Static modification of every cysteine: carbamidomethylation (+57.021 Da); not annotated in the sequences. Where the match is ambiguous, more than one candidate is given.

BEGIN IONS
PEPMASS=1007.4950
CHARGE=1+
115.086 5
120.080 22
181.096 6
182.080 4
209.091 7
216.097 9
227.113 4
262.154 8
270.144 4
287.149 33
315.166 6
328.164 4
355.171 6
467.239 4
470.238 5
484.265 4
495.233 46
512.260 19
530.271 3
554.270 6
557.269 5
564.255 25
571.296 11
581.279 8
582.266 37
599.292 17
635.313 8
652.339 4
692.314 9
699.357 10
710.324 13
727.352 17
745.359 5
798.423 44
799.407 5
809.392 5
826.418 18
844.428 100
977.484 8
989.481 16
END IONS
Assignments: 120.08 is imm. F, 181.10 is a2, 182.08 is y1, 209.09 is b2, 216.10 is int SQ, 315.17 is int SQV, 328.16 is a3, 484.27 is a4, 495.23 is b4-17, 512.26 is b4, 571.30 is a5, 581.28 is b5-18, 582.27 is b5-17, 599.29 is b5, 635.31 is y5-17, 652.34 is y5, 699.36 is a6, 710.32 is b6-17, 727.35 is b6, 798.42 is a7, 799.41 is y6, 809.39 is b7-17, 826.42 is b7, 989.48 is p-18
Possible identities:
#1 (pyro)-QPFRSQVY (0.99)
Theoretical neutral mass: 1006.4872 Da
Mass error: +0.5 ppm
Bond coverage: 6 of 7
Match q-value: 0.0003
From protein: Protein PRRC2B (PRRC2B, Q5JSZ5)
Position in protein: 1992-1999
Measured neutral mass: 1006.488 Da
Residues whose order the peaks leave open: Q1-P2

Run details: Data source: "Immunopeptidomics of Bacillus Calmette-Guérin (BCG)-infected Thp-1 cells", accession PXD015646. The sample: organism: Homo sapiens infected with Mycobacterium bovis BCG; strain: THP-1; material: macrophage-like cells (PMA-differentiated); treatment: infection with BCG-GFP; extract: HLA class I-bound peptides (W6/32 immunoprecipitation); fraction: pooled odd HPLC fractions. Enzyme field: none; sample not digested. Mass spectrometer: Orbitrap Fusion Lumos.